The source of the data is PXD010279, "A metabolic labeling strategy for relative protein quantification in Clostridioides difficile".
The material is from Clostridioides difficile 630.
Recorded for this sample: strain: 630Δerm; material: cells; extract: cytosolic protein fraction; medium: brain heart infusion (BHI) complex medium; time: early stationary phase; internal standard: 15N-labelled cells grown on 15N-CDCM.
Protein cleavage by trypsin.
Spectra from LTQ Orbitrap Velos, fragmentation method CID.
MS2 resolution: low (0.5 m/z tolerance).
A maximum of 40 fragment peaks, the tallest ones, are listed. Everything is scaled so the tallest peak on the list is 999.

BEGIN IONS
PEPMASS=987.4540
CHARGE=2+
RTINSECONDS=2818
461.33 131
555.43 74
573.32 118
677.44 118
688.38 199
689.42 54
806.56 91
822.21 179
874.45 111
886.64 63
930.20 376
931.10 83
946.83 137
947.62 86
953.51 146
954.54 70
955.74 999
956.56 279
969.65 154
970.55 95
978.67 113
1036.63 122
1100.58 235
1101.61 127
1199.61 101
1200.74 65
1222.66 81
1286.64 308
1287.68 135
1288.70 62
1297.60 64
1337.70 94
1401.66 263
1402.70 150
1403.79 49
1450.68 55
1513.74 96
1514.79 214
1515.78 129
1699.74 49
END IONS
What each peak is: 461.33 = y5, 677.44 = y7 +TD, 806.56 = y8 +E, 953.51 = y9 +F, 1100.58 = y10 +M[Oxidation], 1199.61 = y11 +V, 1286.64 = y12 +S, 1401.66 = y13 +D, 1514.79 = y14 +L, 822.21 = y15^2 +K, 886.64 = y16^2 +E, 930.20 = y17^2 +S, 573.32 = b5, 688.38 = b6 +D, 874.45 = b8 +SV, 1297.60 = b11 +M[Oxidation]FE, 1513.74 = b13 +TD, 1699.74 = b15 +SV, 555.43 = b5-H2O, 978.67 = precursor-H2O^2, 689.42 = b6 isotope, 954.54 = y9 isotope, 1101.61 = y10 isotope, 1200.74 = y11 isotope, 1287.68 = y12 isotope, 1402.70 = y13 isotope, 1515.78 = y14 isotope
Likeliest peptide: DSEKLDSVM[Oxidation]FETDSVGAK, almost certain, 99%
Calculated monoisotopic mass: 1972.8936 Da | Precursor error: -0.1 ppm | Intensity explained: 62% | Backbone bonds with an ion: 13 of 17 | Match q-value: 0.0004 | Protein: Cell surface protein cwp84 (cwp84, Q183M1) | Position in protein: 363-380 | Species: Clostridioides difficile | Precursor neutral mass: 1972.893 Da | Order not shown by the fragments: T12-D13, S14-V15, G16-K18